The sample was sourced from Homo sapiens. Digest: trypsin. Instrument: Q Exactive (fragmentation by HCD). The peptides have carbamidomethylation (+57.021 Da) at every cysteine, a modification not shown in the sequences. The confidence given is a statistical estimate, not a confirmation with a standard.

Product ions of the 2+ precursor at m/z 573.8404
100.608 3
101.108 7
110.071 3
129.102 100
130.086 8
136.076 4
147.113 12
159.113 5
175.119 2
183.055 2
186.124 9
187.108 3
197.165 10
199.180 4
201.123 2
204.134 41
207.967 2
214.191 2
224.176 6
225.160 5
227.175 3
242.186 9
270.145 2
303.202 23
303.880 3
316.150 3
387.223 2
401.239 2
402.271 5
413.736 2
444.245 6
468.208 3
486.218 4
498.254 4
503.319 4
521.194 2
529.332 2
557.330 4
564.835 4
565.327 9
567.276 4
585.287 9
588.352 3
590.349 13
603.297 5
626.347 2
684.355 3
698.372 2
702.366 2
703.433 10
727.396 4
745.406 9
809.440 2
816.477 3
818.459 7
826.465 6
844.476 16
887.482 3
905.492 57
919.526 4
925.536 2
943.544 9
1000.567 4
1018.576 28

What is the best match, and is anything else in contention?
KLSDISTVVGK (prob. 99%)

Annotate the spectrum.
mz,ion
147.11,y1
204.13,y2
303.20,y3
402.27,y4
503.32,y5
590.35,y6
703.43,y7
818.46,y8
905.49,y9
1018.58,y10
242.19,b2
444.25,b4
557.33,b5
745.41,b7
844.48,b8
943.54,b9
1000.57,b10
129.10,y1-H2O
130.09,y1-NH3
186.12,y2-H2O
187.11,y2-NH3
887.48,y9-H2O
224.18,b2-H2O
225.16,b2-NH3
626.35,b6-H2O
727.40,b7-H2O
826.47,b8-H2O
413.74,b8-H2O(2+)
925.54,b9-H2O
101.11,a1
214.19,a2
529.33,a5
816.48,a8
564.84,precursor-H2O(2+)
565.33,precursor-NH3(2+)
201.12,int LS
316.15,int LSD
387.22,int STVV
401.24,int ISTV

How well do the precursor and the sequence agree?
That is an error of +0.6 ppm, since the calculated m/z is 573.8401.

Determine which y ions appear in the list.
y1, y2, y3, y4, y5, y6, y7, y8, y9 and y10.

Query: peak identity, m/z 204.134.
The peak at m/z 204.134 belongs to y2, i.e. the last 2 residues (GK), charge 1+.

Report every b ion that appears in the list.
b2, b4, b5, b7, b8, b9 and b10.